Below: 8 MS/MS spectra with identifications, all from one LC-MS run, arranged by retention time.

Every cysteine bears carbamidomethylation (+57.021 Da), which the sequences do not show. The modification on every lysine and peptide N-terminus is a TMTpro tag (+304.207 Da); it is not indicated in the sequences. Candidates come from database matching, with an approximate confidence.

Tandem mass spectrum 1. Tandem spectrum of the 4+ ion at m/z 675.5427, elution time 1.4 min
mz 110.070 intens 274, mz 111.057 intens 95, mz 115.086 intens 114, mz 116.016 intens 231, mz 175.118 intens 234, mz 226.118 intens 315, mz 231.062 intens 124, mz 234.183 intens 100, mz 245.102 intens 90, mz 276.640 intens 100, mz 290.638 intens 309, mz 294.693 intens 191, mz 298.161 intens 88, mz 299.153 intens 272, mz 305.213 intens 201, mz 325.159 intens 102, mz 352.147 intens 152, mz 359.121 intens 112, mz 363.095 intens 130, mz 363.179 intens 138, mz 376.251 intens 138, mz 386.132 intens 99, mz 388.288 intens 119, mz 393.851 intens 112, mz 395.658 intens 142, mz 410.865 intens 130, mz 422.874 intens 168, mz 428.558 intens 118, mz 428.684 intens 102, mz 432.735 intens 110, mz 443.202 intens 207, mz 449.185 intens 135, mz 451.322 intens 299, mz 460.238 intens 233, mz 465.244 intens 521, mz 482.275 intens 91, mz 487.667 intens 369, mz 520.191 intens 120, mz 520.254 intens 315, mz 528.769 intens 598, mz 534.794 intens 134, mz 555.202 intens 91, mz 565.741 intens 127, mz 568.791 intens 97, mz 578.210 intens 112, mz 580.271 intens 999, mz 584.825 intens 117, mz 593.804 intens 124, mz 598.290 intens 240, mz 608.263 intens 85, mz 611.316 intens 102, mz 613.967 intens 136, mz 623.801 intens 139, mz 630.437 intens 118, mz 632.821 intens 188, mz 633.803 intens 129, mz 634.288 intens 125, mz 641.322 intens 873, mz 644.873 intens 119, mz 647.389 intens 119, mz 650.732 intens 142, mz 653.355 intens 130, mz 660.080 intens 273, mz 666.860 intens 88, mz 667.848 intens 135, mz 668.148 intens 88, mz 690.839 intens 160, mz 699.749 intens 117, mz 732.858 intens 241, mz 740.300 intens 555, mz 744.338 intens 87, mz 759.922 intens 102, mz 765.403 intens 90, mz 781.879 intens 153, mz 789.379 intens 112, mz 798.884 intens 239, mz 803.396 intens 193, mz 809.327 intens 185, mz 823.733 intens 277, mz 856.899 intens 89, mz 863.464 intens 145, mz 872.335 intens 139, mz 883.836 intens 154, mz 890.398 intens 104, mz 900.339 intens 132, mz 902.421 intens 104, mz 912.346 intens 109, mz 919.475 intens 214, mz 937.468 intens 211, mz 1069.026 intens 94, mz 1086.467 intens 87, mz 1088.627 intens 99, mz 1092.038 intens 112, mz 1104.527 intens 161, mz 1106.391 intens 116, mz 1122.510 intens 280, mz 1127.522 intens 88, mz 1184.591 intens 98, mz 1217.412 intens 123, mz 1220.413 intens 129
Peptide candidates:
1) CDCCSDDQAPQHGCNHK picked at isotope +2	confident, 99%
Modifications: only the fixed ones | Elemental formula: C93[13C]14H167N31[15N]4O38S4 | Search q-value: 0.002
Fragment ions: 451.322 = y1, 294.693 = y2++, 919.475 = y5, 460.238 = y5++, 528.769 = y6++, 1184.591 = y7, 641.322 = y8++, 465.244 = b1, 580.271 = b2, 740.300 = b3, 900.339 = b4, 1217.412 = b7, 520.254 = y6-NH3++, 632.821 = y8-NH3++, 789.379 = y11-H2O++, 890.398 = y13-H2O++, 872.335 = a4, 359.121 = internal DDQ, 363.095 = internal CSD, 363.179 = internal PQH, 110.070 = imm H, 305.213 = cleaved tag

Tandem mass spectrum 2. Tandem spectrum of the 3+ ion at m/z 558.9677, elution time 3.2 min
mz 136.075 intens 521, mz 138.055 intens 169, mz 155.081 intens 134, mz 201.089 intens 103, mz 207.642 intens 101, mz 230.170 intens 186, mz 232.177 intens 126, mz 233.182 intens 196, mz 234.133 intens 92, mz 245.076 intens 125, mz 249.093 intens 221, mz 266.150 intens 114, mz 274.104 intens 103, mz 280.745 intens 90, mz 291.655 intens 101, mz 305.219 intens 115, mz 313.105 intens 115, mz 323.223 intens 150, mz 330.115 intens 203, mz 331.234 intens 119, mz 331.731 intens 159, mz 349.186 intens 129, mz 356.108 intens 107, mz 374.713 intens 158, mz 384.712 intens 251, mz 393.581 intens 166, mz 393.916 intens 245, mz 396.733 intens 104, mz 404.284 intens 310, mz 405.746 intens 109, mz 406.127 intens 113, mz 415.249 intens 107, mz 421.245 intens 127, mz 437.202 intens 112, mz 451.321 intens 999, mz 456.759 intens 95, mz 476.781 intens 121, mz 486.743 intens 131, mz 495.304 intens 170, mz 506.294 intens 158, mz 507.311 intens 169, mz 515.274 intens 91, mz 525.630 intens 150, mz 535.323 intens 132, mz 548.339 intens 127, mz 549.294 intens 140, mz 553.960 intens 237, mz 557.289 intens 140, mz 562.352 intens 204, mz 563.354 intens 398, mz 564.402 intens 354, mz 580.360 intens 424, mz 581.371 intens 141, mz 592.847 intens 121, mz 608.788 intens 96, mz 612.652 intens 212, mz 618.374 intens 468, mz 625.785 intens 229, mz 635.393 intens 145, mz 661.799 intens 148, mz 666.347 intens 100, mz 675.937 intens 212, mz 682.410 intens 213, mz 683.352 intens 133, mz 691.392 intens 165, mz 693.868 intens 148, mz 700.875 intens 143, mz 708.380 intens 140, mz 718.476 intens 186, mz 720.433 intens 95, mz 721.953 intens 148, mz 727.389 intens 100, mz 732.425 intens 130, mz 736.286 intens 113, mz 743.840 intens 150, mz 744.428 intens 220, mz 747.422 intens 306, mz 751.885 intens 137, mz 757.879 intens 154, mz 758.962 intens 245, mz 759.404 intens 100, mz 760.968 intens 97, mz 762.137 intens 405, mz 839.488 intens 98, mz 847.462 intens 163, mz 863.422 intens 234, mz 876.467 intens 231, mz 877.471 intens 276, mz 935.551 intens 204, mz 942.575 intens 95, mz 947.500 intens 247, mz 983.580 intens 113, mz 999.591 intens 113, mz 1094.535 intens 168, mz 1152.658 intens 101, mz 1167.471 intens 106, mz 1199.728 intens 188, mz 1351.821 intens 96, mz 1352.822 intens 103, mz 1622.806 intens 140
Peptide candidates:
1) VVDEEAM[Oxidation]EK picked at isotope +1	confident, 99%
Modifications: oxidation on M7 | Elemental formula: C59[13C]14H122N12[15N]4O25S | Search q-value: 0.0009
Fragment ions: 451.321 = y1, 580.360 = y2, 727.389 = y3, 404.284 = b1, 618.374 = b3, 747.422 = b4, 876.467 = b5, 947.500 = b6, 1094.535 = b7, 562.352 = y2-H2O, 563.354 = y2-H2O M+1, 877.471 = b5 M+1

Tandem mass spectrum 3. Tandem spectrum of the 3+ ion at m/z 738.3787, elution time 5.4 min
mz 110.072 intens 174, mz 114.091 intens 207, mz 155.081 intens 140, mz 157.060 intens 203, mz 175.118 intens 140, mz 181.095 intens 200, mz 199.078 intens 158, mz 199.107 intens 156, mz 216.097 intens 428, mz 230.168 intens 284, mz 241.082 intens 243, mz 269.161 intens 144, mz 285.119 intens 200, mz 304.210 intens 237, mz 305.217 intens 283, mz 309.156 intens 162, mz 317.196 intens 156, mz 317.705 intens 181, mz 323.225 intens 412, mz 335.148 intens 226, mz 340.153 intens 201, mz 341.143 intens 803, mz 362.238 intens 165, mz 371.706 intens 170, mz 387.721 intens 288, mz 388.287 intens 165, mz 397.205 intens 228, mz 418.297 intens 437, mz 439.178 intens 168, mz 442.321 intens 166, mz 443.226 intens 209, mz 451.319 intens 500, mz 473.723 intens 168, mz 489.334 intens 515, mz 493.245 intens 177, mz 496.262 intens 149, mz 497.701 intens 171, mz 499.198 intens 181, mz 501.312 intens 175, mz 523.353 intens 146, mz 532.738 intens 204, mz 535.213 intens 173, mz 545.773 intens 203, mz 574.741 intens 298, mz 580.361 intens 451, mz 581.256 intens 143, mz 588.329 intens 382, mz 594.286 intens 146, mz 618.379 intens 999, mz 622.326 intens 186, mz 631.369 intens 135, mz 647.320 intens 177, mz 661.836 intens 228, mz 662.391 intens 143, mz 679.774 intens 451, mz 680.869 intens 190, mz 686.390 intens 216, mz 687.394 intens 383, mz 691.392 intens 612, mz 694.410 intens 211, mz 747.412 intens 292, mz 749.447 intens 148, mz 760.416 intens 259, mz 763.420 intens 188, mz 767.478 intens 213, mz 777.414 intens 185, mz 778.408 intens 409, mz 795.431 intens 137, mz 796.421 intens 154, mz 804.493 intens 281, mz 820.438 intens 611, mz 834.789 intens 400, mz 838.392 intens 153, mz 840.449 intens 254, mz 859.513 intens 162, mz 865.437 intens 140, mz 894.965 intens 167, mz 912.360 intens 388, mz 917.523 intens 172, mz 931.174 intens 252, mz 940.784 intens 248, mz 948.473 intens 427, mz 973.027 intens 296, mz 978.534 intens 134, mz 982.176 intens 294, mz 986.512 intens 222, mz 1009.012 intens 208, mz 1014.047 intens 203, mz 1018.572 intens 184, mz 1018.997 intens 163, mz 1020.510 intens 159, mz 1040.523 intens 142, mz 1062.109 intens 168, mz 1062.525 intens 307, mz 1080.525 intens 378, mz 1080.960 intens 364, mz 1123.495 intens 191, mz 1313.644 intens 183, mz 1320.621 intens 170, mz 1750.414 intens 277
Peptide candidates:
1) IAECSSQLAEEE[Dehydrated]EK	probable, 85%
Modifications: dehydration on E12 | Elemental formula: C81[13C]14H155N19[15N]4O34S | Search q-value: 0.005 | Organism: Homo sapiens
Fragment ions: 451.319 = y1, 580.361 = y2, 691.392 = y3, 820.438 = y4, 1020.510 = y6, 418.297 = b1, 489.334 = b2, 618.379 = b3, 778.408 = b4, 865.437 = b5, 1080.525 = b7, 622.326 = y8-H2O++, 1062.525 = b7-H2O

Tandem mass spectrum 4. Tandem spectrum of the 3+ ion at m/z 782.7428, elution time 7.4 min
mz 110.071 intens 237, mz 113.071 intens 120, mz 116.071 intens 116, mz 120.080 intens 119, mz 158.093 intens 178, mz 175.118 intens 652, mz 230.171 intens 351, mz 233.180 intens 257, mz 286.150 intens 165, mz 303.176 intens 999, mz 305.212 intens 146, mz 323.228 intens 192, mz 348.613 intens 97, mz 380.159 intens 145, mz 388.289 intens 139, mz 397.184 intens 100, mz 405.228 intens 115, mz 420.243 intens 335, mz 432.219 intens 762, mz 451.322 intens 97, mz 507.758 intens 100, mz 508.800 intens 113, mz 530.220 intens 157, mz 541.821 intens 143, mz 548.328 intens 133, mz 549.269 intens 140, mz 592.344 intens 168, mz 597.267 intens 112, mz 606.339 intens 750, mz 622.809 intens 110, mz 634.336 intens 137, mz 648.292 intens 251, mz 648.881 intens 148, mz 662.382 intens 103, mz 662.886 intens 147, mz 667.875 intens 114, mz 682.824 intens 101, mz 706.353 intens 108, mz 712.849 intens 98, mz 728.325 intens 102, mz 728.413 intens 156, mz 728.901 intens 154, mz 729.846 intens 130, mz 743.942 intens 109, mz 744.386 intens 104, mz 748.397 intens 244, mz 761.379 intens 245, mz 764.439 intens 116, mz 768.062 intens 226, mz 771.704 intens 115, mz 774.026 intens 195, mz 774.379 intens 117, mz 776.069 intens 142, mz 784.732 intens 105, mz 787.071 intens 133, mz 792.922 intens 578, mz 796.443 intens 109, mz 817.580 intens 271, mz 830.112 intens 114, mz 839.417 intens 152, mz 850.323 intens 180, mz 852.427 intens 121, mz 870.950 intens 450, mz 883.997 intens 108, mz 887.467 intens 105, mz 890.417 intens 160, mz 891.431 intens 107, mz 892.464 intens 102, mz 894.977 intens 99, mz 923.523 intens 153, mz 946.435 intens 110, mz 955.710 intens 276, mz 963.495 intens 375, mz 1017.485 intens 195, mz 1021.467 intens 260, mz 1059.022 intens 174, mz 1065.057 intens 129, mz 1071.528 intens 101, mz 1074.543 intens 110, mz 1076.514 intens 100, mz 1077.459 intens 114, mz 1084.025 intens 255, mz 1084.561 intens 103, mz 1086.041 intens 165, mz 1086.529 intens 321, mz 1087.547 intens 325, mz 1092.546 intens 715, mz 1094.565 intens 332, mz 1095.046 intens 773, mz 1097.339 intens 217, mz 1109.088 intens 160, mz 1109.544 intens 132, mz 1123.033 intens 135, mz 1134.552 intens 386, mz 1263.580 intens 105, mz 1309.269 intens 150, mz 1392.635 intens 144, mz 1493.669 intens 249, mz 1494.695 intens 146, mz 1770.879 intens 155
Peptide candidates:
1) DKTEELMELTDEQR picked at isotope +1	confident, 99%
Modifications: only the fixed ones | Elemental formula: C86[13C]14H167N21[15N]4O36S | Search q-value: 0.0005 | Organism: Homo sapiens
Fragment ions: 175.118 = y1, 303.176 = y2, 432.219 = y3, 648.292 = y5, 761.379 = y6, 890.417 = y7, 1021.467 = y8, 1134.552 = y9, 1263.580 = y10, 1392.635 = y11, 1493.669 = y12, 963.495 = y13++, 420.243 = b1, 541.821 = b4++, 606.339 = b5++, 662.886 = b6++, 728.413 = b7++, 792.922 = b8++, 1086.041 = b13++, 158.093 = y1-NH3, 286.150 = y2-NH3, 530.220 = y4-NH3, 305.212 = cleaved tag

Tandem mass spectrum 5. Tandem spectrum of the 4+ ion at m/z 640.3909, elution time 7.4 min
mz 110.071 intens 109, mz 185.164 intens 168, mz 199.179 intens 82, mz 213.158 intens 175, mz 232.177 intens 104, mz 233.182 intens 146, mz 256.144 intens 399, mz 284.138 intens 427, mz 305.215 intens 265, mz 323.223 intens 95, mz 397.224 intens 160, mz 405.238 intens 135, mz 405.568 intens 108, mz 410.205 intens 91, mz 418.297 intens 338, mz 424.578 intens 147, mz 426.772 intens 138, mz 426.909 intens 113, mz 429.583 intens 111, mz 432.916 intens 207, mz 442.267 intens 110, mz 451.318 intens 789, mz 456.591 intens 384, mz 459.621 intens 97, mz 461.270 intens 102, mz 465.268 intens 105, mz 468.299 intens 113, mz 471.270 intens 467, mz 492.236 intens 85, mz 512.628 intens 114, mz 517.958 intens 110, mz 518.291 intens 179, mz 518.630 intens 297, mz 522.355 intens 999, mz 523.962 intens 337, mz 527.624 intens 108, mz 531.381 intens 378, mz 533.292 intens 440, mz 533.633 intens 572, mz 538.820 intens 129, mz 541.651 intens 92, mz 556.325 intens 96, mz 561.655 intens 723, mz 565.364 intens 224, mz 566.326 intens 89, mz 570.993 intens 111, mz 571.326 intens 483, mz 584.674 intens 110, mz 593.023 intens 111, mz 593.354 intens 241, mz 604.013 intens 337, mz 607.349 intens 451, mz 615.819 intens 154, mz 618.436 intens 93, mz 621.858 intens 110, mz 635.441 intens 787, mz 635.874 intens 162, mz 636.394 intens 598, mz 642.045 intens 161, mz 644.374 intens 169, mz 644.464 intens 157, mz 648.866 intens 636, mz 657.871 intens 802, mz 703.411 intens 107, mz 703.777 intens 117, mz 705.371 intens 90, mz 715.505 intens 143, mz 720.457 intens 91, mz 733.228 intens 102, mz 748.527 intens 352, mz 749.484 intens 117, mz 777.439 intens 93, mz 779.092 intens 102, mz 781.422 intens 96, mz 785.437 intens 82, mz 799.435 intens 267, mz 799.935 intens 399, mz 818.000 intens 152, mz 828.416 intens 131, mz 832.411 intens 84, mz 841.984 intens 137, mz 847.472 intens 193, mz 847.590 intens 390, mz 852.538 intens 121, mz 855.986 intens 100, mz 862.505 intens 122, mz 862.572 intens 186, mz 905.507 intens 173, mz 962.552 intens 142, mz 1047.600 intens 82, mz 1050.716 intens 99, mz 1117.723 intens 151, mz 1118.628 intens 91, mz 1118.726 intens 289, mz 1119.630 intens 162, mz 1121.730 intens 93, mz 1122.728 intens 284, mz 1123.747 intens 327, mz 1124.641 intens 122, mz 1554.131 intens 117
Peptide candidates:
1) KDHSHTPWIVIIAK picked at isotope +1	confident, 99%
Modifications: only the fixed ones | Elemental formula: C101[13C]21H196N24[15N]6O28 | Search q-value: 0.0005 | Organism: Homo sapiens
Fragment ions: 451.318 = y1, 522.355 = y2, 635.441 = y3, 748.527 = y4, 847.590 = y5, 852.538 = b2, 426.772 = b2++, 538.820 = b4++, 607.349 = b5++, 405.238 = b5+++, 657.871 = b6++, 471.270 = b7+++, 799.435 = b8++, 533.292 = b8+++, 855.986 = b9++, 570.993 = b9+++, 905.507 = b10++, 604.013 = b10+++, 565.364 = y7-NH3++, 648.866 = b6-H2O++, 847.472 = b9-NH3++, 635.874 = p-NH3++++, 397.224 = internal PWI, 110.071 = imm H, 305.215 = cleaved tag, 571.326 = b9+++ M+1, 799.935 = b8++ M+1

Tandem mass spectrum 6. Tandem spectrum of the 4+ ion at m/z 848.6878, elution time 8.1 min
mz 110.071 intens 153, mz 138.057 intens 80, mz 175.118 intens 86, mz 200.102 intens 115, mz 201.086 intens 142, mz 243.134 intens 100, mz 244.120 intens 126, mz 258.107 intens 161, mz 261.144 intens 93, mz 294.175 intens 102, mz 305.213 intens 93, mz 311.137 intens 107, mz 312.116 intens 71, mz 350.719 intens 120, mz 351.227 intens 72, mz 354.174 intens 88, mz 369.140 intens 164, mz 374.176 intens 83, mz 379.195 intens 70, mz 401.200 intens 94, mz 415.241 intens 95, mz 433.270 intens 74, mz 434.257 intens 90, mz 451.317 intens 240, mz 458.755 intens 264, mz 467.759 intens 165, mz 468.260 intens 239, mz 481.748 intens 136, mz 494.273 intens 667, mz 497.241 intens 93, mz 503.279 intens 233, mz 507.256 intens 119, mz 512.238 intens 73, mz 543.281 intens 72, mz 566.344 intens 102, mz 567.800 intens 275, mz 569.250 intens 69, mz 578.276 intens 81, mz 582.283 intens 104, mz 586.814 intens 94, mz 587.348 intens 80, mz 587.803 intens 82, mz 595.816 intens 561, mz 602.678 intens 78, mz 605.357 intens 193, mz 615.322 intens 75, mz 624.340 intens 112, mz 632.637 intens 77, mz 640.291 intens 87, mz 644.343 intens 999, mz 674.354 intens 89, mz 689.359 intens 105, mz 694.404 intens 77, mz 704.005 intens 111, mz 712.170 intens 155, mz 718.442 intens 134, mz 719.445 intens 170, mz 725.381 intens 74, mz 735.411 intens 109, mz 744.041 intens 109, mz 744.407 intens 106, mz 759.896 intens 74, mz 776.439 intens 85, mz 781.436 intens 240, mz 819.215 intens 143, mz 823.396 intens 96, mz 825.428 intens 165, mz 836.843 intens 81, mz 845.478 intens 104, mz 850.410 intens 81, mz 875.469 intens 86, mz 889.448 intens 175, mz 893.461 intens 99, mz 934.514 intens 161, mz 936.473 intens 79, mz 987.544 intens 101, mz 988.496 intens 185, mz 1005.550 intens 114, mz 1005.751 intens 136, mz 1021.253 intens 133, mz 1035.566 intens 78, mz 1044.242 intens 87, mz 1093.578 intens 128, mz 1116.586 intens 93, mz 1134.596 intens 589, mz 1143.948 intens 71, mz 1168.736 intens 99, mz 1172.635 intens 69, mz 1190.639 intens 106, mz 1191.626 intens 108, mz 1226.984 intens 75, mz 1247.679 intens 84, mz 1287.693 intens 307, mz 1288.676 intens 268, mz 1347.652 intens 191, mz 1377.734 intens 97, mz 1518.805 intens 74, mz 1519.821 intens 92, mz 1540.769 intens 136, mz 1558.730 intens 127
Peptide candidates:
1) QATLESAELEAAQEAGAQPPPSQSQDK picked at isotope +2	confident, 99%
Modifications: only the fixed ones | Elemental formula: C131[13C]14H235N35[15N]4O53 | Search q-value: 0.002 | Organism: Homo sapiens
Fragment ions: 451.317 = y1, 566.344 = y2, 694.404 = y3, 781.436 = y4, 1093.578 = y7, 1190.639 = y8, 595.816 = y8++, 1287.693 = y9, 644.343 = y9++, 936.473 = y15++, 433.270 = b1, 605.357 = b3, 718.442 = b4, 934.514 = b6, 1005.550 = b7, 1134.596 = b8, 1247.679 = b9, 1518.805 = b12, 586.814 = y8-H2O++, 587.348 = b3-H2O, 987.544 = b7-H2O, 1116.586 = b8-H2O, 200.102 = internal AGA, 258.107 = internal EAG, 354.174 = internal GAQP, 379.195 = internal PPPS, 401.200 = internal LESA, 507.256 = internal PPPSQ, 305.213 = cleaved tag, 719.445 = b4 M+1, 1519.821 = b12 M+1

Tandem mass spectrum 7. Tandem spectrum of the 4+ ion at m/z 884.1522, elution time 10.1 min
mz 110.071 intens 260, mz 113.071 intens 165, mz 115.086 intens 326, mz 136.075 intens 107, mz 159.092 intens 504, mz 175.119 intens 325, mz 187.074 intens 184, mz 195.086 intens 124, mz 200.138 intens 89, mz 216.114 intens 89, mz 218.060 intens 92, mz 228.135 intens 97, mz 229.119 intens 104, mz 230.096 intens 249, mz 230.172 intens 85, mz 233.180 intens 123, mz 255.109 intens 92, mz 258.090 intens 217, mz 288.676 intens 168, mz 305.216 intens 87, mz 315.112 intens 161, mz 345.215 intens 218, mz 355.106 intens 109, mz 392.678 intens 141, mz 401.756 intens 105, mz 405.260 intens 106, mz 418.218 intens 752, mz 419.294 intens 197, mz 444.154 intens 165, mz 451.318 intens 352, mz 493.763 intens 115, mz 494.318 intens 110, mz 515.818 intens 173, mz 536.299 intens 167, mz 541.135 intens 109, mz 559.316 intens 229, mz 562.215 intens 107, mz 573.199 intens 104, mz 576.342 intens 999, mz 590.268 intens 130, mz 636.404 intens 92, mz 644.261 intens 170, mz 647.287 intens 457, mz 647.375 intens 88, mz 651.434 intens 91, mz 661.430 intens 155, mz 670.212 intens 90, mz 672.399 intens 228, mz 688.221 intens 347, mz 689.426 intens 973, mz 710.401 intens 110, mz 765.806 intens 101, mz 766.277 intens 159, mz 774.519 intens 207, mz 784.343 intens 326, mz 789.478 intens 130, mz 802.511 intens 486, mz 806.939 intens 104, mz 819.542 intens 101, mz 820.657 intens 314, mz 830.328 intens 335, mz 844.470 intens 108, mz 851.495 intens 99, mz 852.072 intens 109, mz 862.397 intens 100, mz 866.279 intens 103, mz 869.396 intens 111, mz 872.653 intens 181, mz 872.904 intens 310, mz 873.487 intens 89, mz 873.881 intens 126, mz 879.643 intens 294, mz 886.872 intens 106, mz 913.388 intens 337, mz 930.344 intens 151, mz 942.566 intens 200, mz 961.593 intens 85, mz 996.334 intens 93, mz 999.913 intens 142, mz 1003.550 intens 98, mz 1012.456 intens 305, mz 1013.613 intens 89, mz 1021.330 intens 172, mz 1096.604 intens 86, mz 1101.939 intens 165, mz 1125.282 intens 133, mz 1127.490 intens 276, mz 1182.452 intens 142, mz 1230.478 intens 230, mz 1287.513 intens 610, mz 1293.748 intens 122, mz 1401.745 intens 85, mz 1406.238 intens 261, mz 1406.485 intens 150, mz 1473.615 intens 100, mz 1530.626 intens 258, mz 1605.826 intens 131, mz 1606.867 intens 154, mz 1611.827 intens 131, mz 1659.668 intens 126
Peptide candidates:
1) RN[Deamidated]LLRNPCGEEDLEGWCDVEHGGDGWR picked at isotope +2	probable, 90%
Modifications: deamidation on N2 | Elemental formula: C142[13C]7H224N44[15N]2O50S2 | Organism: Homo sapiens
Fragment ions: 175.119 = y1, 418.218 = y3, 590.268 = y5, 647.287 = y6, 784.343 = y7, 392.678 = y7++, 913.388 = y8, 1012.456 = y9, 1127.490 = y10, 1287.513 = y11, 644.261 = y11++, 1473.615 = y12, 1530.626 = y13, 765.806 = y13++, 1659.668 = y14, 830.328 = y14++, 886.872 = y15++, 1101.939 = y19++, 1230.478 = y21++, 820.657 = y21+++, 576.342 = b2, 288.676 = b2++, 689.426 = b3, 345.215 = b3++, 802.511 = b4, 401.756 = b4++, 999.913 = y17-H2O++, 559.316 = b2-NH3, 672.399 = b3-NH3, 661.430 = a3, 774.519 = a4, 195.086 = internal HG, 218.060 = internal CG, 229.119 = internal N[Deamidated]L, 230.096 = internal PC-CO, 258.090 = internal PC, 315.112 = internal PCG, 444.154 = internal PCGE, 573.199 = internal PCGEE, 688.221 = internal PCGEED, 110.071 = imm H, 159.092 = imm W, 305.216 = cleaved tag

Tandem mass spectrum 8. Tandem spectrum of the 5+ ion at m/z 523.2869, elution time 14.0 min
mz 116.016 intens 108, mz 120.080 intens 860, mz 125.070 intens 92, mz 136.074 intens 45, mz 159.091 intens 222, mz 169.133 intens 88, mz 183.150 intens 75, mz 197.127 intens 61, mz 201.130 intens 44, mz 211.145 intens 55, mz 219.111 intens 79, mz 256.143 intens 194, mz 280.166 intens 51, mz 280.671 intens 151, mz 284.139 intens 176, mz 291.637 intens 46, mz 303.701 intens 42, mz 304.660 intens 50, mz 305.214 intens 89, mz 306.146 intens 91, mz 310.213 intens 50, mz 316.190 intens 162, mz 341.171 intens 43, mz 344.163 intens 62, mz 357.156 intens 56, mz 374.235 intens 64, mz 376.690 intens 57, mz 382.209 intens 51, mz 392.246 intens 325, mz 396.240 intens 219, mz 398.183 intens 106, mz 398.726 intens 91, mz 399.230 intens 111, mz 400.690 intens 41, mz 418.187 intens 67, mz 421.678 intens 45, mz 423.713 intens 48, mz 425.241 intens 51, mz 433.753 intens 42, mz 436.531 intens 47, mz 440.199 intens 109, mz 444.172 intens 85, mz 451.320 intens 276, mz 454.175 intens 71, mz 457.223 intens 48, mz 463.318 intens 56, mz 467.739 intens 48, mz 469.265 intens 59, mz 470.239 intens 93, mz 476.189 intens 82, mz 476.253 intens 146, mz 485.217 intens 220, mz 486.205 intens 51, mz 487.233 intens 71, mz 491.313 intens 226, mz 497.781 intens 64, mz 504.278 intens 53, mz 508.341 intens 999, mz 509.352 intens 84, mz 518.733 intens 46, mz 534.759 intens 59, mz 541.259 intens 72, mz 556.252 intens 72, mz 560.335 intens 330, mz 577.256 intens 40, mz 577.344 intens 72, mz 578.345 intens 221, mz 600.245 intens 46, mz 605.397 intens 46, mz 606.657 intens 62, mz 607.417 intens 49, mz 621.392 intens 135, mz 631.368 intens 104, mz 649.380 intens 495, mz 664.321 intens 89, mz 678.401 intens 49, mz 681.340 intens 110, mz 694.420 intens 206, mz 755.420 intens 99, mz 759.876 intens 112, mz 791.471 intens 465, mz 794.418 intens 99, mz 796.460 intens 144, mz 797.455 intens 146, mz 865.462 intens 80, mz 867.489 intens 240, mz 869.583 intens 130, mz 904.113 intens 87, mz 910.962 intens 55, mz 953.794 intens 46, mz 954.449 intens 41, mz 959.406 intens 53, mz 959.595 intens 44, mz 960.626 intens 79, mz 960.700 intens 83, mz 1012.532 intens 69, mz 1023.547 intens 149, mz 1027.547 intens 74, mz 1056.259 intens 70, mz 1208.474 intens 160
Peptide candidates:
1) SVSAFAPICNPVLCPWGK picked at isotope +1	confident, 99%
Modifications: only the fixed ones | Elemental formula: C107[13C]14H189N25[15N]4O30S2 | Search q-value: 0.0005 | Organism: Homo sapiens
Fragment ions: 451.320 = y1, 508.341 = y2, 694.420 = y3, 791.471 = y4, 396.240 = y4++, 476.253 = y5++, 392.246 = b1, 491.313 = b2, 578.345 = b3, 649.380 = b4, 867.489 = b6, 467.739 = y5-NH3++, 560.335 = b3-H2O, 631.368 = b4-H2O, 463.318 = a2, 621.392 = a4, 169.133 = internal PV-CO, 183.150 = internal PI-CO, 197.127 = internal PV, 211.145 = internal PI, 219.111 = internal AF, 256.143 = internal PW-CO, 284.139 = internal PW, 306.146 = internal SAF, 310.213 = internal PVL, 444.172 = internal CPW, 470.239 = internal PVLC, 485.217 = internal PICN, 681.340 = internal PICNPV, 120.080 = imm F, 159.091 = imm W, 305.214 = cleaved tag

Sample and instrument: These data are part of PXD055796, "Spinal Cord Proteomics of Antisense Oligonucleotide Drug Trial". The sample was obtained from Homo sapiens. Sample details: run type: fraction series; material: spinal cord tissue; extract: high-pH reversed-phase peptide fraction; fraction: 43. Digestion: trypsin. Acquisition details: instrument Orbitrap Astral, fragmentation HCD.